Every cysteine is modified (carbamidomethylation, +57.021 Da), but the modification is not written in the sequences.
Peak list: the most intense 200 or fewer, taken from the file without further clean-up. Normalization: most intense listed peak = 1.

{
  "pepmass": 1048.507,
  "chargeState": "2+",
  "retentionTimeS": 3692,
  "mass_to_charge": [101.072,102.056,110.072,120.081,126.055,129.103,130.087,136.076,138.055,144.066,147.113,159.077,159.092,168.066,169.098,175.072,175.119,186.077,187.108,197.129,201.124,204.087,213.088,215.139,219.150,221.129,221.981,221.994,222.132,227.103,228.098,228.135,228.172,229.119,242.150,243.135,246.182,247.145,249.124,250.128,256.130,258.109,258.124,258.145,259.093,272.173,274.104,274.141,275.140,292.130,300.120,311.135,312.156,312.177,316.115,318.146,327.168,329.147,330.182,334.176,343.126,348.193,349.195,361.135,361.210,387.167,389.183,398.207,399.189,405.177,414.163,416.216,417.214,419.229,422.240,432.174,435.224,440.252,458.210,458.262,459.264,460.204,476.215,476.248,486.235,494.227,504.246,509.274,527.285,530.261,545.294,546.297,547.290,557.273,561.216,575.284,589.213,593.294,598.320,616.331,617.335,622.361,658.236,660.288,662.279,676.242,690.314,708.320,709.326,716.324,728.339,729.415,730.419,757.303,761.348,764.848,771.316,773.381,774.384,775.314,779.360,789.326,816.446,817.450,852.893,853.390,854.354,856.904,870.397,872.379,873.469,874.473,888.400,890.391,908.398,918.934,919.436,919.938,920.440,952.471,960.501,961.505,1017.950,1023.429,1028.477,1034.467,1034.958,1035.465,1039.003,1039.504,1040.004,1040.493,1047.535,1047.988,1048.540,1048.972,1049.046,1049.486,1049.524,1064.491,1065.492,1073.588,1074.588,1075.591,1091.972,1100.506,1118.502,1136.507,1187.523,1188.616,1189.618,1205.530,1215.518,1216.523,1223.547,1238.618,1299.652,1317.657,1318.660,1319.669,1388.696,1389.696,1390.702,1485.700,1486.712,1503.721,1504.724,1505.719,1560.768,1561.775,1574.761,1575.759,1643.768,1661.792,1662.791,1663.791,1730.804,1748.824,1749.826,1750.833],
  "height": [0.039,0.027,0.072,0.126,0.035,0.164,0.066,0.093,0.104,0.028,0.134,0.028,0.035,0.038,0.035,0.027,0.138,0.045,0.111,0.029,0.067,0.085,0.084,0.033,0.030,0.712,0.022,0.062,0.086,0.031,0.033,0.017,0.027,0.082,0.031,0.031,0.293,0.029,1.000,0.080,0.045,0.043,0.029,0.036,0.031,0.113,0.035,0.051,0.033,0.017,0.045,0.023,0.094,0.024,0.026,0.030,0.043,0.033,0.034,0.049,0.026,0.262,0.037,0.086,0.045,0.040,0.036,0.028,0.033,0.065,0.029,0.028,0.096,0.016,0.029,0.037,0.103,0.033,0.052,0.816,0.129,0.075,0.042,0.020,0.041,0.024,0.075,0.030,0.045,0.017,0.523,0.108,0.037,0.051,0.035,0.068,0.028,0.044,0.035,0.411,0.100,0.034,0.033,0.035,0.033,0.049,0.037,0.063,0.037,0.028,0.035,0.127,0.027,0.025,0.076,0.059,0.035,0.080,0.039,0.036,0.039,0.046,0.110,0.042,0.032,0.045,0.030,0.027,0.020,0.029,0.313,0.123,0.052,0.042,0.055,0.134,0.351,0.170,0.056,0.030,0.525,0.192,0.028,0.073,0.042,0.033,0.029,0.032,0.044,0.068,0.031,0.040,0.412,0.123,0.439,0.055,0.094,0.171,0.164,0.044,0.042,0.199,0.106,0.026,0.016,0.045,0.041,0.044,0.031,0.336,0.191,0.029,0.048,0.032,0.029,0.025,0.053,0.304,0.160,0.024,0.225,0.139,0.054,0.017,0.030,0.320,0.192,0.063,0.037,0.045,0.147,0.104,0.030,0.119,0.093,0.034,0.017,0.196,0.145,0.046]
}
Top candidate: TFVSSADAEDLSGSIASPDVK
How sure: 0.99
Calculated mass: 2094.9957 Da; Share of listed intensity explained: 68%; Backbone bonds with an ion: 19 of 20; Taxon: Homo sapiens; Measured neutral mass: 2094.999 Da
Assigned peaks: 102.056 is immonium E; 120.081 is immonium F; 129.103 is y1-H2O; 130.087 is y1-NH3; 147.113 is y1; 159.077 is internal SA; 169.098 is internal VS-H2O; 175.072 is internal SS; 187.108 is internal VS; 201.124 is internal LS; 213.088 is internal PD; 219.150 is internal FV-CO; 221.129 is a2; 222.132 is a2+i; 228.172 is y2-H2O; 229.119 is internal DL; 246.182 is y2; 247.145 is internal FV; 249.124 is b2; 250.128 is b2+i; 256.130 is internal ASP; 258.109 is internal ADA; 258.145 is internal LSG; 274.104 is internal SAD; 274.141 is internal VSS; 300.120 is internal SPD; 312.156 is internal PDV; 316.115 is internal DAE; 330.182 is b3-H2O; 334.176 is internal FVS; 348.193 is b3; 349.195 is b3+i; 361.135 is internal SSAD; 361.210 is y3; 399.189 is internal SPDV; 417.214 is b4-H2O; 435.224 is b4; 440.252 is y4-H2O; 458.262 is y4; 459.264 is y4+i; 504.246 is b5-H2O; 527.285 is y5-H2O; 545.294 is y5; 546.297 is y5+i; 575.284 is b6-H2O; 593.294 is b6; 598.320 is y6-H2O; 616.331 is y6; 617.335 is y6+i; 690.314 is b7-H2O; 708.320 is b7; 709.326 is b7+i; 729.415 is y7; 730.419 is y7+i; 761.348 is b8-H2O; 779.360 is b8; 816.446 is y8; 817.450 is y8+i; 873.469 is y9; 874.473 is y9+i; 890.391 is b9-H2O; 908.398 is b9; 960.501 is y10; 961.505 is y10+i; 1023.429 is b10; 1039.504 is prec-H2O(2+); 1040.004 is prec-H2O(2+)+i; 1073.588 is y11; 1074.588 is y11+i; 1075.591 is y11+2i; 1118.502 is b11-H2O; 1136.507 is b11; 1188.616 is y12; 1189.618 is y12+i; 1205.530 is b12-H2O; 1223.547 is b12; 1299.652 is y13-H2O; 1317.657 is y13; 1318.660 is y13+i; 1319.669 is y13+2i; 1388.696 is y14; 1389.696 is y14+i; 1390.702 is y14+2i; 1485.700 is y15-H2O; 1503.721 is y15; 1504.724 is y15+i; 1505.719 is y15+2i; 1574.761 is y16; 1575.759 is y16+i; 1643.768 is y17-H2O; 1661.792 is y17; 1662.791 is y17+i; 1663.791 is y17+2i; 1730.804 is y18-H2O; 1748.824 is y18; 1749.826 is y18+i; 1750.833 is y18+2i

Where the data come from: The sample material stems from Homo sapiens. Sample details: material: bladder tissue; method: LC-MS/MS, Q Exactive HF. Fragmentation was carried out by HCD.